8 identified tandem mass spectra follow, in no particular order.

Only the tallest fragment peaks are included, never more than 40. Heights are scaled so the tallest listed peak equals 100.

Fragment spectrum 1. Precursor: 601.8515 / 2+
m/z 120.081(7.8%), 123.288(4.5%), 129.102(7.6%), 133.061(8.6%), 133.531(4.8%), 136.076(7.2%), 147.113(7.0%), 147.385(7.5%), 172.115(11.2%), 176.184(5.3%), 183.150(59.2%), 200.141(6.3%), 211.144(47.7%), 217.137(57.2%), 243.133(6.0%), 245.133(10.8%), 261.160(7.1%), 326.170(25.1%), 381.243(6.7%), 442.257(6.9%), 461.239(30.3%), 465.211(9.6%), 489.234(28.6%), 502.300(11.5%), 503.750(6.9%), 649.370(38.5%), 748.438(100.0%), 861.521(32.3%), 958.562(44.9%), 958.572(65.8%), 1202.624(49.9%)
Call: MLPIVFQQVK (confidence 0.99)
Chemical formula: C57H95N13O13S | From protein: Protein argonaute-2-like (LOC113497680, A0A7E5VYF7) | Residues whose order the peaks leave open: M1-L2, Q7-V9
Peak labels:
mz,ion
147.11,y1
502.30,y4
649.37,y5
748.44,y6
861.52,y7
958.57,y8
245.13,b2
129.10,y1-18
217.14,a2
183.15,internal LP-28
211.14,internal LP
120.08,imm. F

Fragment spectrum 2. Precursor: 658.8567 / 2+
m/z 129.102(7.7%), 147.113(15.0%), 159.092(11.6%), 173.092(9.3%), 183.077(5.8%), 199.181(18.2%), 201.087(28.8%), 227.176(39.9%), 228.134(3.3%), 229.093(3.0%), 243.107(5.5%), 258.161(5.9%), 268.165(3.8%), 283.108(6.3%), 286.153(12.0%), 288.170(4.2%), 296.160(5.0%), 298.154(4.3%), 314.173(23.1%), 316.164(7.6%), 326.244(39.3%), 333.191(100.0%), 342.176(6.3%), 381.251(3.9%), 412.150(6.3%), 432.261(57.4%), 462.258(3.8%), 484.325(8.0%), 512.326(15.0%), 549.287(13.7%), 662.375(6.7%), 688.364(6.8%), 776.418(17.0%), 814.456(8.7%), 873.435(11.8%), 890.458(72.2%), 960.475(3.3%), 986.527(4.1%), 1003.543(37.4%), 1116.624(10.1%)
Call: EALINNLSESVK (confidence 0.99)
Chemical formula: C56H97N15O21 | Residues whose order the peaks leave open: E1-A2, E9-V11
Peak labels:
mz,ion
147.11,y1
462.26,y4
549.29,y5
662.38,y6
776.42,y7
890.46,y8
1003.54,y9
1116.62,y10
201.09,b2
314.17,b3
129.10,y1-18
873.44,y8-17
986.53,y9-17
183.08,b2-18
296.16,b3-18
173.09,a2
199.18,internal LI-28
227.18,internal LI
228.13,internal IN
229.09,internal NN
342.18,internal INN

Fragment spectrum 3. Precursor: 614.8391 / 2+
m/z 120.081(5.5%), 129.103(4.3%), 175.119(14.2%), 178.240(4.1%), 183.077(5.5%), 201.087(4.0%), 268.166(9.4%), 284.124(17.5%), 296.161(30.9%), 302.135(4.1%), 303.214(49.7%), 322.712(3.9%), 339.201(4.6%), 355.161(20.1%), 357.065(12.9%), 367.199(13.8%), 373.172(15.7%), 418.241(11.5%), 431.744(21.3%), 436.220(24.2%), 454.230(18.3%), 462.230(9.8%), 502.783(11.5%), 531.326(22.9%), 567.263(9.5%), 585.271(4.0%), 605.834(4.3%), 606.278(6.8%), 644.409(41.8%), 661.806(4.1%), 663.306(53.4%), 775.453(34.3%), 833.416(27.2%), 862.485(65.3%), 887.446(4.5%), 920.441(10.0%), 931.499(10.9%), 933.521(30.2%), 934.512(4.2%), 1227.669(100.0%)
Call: (-17.03)-QLAASMLLDKR (confidence 0.99)
Chemical formula: C53H93N15O16S | From protein: Cytoplasmic FMR1-interacting protein (LOC113509040, A0A7E5X5P1) | Residues whose order the peaks leave open: Q1-L2
Peak labels:
mz,ion
175.12,y1
303.21,y2
418.24,y3
531.33,y4
644.41,y5
322.71,y5^2
775.45,y6
862.49,y7
431.74,y7^2
933.52,y8
502.78,y9^2
296.16,b3
367.20,b4
454.23,b5
585.27,b6
436.22,b5-18
567.26,b6-18
268.17,a3
339.20,a4
605.83,precursor-18^2

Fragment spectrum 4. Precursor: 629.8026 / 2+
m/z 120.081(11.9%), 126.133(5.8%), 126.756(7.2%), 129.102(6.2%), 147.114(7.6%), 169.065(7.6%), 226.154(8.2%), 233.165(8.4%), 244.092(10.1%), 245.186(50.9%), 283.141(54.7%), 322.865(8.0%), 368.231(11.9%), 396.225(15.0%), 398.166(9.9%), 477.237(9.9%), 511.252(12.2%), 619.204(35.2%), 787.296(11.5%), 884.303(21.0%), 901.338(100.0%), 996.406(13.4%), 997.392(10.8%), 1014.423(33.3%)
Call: ENMEDPANIIL (confidence 0.99)
Chemical formula: C53H87N13O20S | From protein: dihydrolipoyllysine-residue acetyltransferase (LOC113507738, A0A7E5X265) | Residues whose order the peaks leave open: E1-N2, M3-D5, P6-A7
Peak labels:
mz,ion
245.19,y2
244.09,b2
619.20,b5
787.30,b7
901.34,b8
1014.42,b9
884.30,b8-17
996.41,b9-18
997.39,b9-17
283.14,internal PAN
396.23,internal PANI
398.17,internal DPAN

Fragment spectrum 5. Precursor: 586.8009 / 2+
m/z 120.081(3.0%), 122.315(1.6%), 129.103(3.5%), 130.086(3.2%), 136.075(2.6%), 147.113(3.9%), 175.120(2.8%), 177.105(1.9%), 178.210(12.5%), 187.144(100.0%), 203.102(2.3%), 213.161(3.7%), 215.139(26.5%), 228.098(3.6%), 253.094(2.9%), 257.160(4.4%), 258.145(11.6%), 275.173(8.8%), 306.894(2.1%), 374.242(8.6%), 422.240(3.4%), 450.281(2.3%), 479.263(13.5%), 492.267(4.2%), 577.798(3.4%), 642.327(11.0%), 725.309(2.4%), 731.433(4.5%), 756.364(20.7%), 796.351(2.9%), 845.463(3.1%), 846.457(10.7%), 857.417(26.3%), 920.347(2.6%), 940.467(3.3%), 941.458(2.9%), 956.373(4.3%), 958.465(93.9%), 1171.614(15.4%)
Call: TLTTNYGFQK (confidence 0.99)
Chemical formula: C53H81N13O17 | Residues whose order the peaks leave open: T1-L2
Peak labels:
mz,ion
147.11,y1
275.17,y2
422.24,y3
479.26,y4
642.33,y5
756.36,y6
857.42,y7
958.47,y8
215.14,b2
129.10,y1-18
130.09,y1-17
257.16,y2-18
258.15,y2-17
940.47,y8-18
187.14,a2
577.80,precursor-18^2
203.10,internal TT
120.08,imm. F
136.08,imm. Y

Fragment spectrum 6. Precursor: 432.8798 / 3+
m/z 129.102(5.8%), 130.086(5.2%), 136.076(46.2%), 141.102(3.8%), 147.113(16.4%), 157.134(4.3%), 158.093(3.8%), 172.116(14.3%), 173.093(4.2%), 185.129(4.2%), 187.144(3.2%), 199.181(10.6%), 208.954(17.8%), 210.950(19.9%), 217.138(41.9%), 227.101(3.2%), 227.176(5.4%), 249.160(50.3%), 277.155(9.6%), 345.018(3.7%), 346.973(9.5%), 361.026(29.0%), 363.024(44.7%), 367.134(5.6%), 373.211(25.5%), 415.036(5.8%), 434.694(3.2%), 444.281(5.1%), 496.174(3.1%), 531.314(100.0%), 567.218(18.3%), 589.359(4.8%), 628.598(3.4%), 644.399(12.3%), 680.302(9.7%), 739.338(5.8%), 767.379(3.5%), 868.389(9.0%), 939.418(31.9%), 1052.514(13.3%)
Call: MLLAENHDPEK (confidence 0.99)
Chemical formula: C55H89N15O19S | From protein: Thioredoxin domain-containing protein 5 homolog (LOC113496860, A0A7E5VUL8) | Residues whose order the peaks leave open: M1-L2, N6-D8, P9-E10
Peak labels:
mz,ion
147.11,y1
373.21,y3
739.34,y6
868.39,y7
434.69,y7^2
939.42,y8
1052.51,y9
129.10,y1-18
130.09,y1-17
217.14,a2
367.13,internal NHD

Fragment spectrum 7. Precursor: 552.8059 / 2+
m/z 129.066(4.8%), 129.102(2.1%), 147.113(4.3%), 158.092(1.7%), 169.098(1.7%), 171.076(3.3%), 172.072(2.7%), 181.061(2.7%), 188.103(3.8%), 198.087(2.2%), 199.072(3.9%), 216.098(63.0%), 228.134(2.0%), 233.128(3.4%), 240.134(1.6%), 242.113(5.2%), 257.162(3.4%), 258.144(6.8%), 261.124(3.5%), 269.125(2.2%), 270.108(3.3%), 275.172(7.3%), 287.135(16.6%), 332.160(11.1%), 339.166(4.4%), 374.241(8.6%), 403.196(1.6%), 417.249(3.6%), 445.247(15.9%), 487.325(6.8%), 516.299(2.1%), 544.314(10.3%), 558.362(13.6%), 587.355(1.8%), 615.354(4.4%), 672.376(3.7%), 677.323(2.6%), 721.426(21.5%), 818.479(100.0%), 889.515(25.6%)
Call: TNAPYALVQK (confidence 0.99)
Chemical formula: C50H81N13O15 | From protein: MOG interacting and ectopic P-granules protein 1 (LOC113496516, A0A7E5VT87) | Residues whose order the peaks leave open: T1-N2
Peak labels:
mz,ion
147.11,y1
275.17,y2
374.24,y3
487.33,y4
558.36,y5
721.43,y6
818.48,y7
889.52,y8
216.10,b2
287.14,b3
129.10,y1-18
257.16,y2-18
258.14,y2-17
198.09,b2-18
199.07,b2-17
269.13,b3-18
270.11,b3-17
188.10,a2
169.10,internal AP
228.13,internal VQ
233.13,internal PY-28
261.12,internal PY
332.16,internal APY
403.20,internal APYA
445.25,internal PYAL
544.31,internal PYALV
672.38,internal PYALVQ

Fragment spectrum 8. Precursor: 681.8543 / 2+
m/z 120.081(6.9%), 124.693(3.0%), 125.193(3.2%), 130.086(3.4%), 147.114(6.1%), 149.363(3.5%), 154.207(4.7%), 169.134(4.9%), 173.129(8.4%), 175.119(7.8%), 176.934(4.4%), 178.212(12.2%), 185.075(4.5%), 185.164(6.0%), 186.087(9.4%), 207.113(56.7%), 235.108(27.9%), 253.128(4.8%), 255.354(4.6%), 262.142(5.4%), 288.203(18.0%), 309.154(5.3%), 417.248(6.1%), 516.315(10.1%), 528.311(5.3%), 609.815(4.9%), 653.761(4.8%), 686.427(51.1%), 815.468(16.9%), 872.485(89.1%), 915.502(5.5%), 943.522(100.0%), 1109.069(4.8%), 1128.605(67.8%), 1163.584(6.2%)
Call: SFGQAGEGLVELR (confidence 0.99)
Chemical formula: C59H95N17O20 | Residues whose order the peaks leave open: S1-F2, G3-Q4, G8-L9
Peak labels:
mz,ion
175.12,y1
288.20,y2
417.25,y3
516.32,y4
686.43,y6
815.47,y7
872.49,y8
943.52,y9
1128.61,y11
235.11,b2
207.11,a2
186.09,internal GQ
120.08,imm. F

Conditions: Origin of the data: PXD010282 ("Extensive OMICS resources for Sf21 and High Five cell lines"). Species in the dataset: Spodoptera frugiperda and Trichoplusia ni. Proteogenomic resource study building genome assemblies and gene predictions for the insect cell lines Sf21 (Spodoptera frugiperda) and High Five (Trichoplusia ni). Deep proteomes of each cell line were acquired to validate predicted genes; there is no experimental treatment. Digestion protease: trypsin. Note that fragments of known charge are reported as if singly charged.